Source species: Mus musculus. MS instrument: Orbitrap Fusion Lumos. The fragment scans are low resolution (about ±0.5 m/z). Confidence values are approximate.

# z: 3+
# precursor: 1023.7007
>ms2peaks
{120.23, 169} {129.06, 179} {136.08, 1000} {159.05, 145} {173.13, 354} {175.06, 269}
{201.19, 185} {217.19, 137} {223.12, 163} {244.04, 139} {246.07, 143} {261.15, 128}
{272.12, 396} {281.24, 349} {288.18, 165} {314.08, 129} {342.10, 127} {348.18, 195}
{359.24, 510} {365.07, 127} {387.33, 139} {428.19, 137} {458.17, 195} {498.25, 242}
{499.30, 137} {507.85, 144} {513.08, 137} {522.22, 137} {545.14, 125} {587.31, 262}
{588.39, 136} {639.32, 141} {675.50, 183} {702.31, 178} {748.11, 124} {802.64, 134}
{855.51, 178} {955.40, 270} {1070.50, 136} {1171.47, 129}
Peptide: unknown
Measured neutral mass: 3068.080 Da